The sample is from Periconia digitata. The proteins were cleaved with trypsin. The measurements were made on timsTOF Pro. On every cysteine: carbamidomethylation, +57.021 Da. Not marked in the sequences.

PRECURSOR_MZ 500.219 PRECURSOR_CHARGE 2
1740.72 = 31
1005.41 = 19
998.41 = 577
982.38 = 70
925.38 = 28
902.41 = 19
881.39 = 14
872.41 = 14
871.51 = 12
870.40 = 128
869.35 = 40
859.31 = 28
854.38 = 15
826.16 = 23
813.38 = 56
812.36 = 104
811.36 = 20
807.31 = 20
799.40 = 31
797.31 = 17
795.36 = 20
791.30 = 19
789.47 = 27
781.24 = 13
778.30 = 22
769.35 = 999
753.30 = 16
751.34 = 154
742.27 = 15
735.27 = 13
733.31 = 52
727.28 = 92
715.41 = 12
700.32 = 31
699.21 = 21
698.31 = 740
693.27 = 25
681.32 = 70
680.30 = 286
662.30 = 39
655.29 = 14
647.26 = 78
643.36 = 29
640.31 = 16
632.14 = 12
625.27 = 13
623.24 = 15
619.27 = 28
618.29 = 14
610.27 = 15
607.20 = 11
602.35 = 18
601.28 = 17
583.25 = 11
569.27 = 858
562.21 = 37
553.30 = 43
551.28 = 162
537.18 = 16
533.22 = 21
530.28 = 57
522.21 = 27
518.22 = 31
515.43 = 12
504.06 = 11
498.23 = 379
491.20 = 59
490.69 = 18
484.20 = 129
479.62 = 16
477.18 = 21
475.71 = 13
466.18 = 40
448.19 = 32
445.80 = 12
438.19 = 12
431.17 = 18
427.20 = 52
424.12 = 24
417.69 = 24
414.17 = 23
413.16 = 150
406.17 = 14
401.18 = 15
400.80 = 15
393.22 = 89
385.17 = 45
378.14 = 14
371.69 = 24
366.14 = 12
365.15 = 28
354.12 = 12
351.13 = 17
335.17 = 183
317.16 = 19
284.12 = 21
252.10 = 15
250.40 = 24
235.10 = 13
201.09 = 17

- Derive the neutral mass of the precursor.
  It comes to 998.423 Da, via (m/z − 1.00728) × 2.

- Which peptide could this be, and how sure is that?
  {"ETAEAYMGK": 0.99}

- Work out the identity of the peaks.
  284.12 = b3-H2O+ | 335.17 = y3+ | 413.16 = b4-H2O+ | 431.17 = b4+ | 484.20 = b5-H2O+ | 498.23 = y4+ | 569.27 = y5+ | 647.26 = b6-H2O+ | 680.30 = y6-H2O+ | 698.31 = y6+ | 751.34 = y7-H2O+ | 769.35 = y7+ | 778.30 = b7-H2O+ | 870.40 = y8+

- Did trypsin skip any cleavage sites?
  The peptide contains none.

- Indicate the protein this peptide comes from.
  Iron-sulfur cluster biogenesis chaperone, mitochondrial (PDIGIT_LOCUS10318, A0A9W4UK86), residues 171 to 179.

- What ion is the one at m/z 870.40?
  Peak m/z 870.40 -> y8+: the last 8 residues (TAEAYMGK), charge 1+.